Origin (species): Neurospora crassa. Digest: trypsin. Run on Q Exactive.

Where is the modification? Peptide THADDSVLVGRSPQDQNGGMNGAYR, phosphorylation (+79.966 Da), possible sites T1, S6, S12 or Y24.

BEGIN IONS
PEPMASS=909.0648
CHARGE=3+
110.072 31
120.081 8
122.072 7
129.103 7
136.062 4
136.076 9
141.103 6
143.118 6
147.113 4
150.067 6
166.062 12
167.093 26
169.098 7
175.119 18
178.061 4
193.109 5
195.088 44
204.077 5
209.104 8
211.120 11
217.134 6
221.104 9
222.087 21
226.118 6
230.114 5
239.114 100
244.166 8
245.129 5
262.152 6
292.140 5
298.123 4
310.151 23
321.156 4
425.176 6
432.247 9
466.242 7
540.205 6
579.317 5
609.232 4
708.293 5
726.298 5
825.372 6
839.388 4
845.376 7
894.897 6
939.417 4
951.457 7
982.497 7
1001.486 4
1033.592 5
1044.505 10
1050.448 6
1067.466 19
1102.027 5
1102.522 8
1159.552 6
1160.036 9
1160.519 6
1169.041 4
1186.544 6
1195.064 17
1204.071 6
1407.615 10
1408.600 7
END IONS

The ion evidence from b7 at 726.298 and b8 at 839.388 matches a modified S12 and not a modification on S6. Putting the modification on S12 matches b2 at 239.114, b3 at 310.151 and b4 at 425.176; putting it on T1 does not. With the modification on S12 there is a fit to y4 at 466.242, y10 at 1067.466 and y13 at 1407.615; with it on Y24 there is not. The modification sits at S12, so the peptide is THADDSVLVGRS[Phospho]PQDQNGGMNGAYR.

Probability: 0.99
Fragment ions: 239.114 b2, 110.072 imm(H), 310.151 b3, 1067.466 y10, 175.119 y1, 1195.064 y23-H3PO4++, 211.120 a2, 1407.615 y13, 1044.505 y20-H3PO4++, 136.076 imm(Y), 221.104 b2-H2O, 209.104 int. HA, 1102.522 y21-H3PO4++ M+1, 466.242 y4, 845.376 y16-H3PO4++, 951.457 y18-H3PO4++, 425.176 b4, 825.372 y8, 1050.448 y10-NH3, 540.205 b5, 226.118 int. PQ, 292.140 b3-H2O, 726.298 b7, 708.293 b7-H2O, 1102.027 y21-H3PO4++, 839.388 b8, 939.417 y9, 609.232 b6-H2O, 321.156 y2-NH3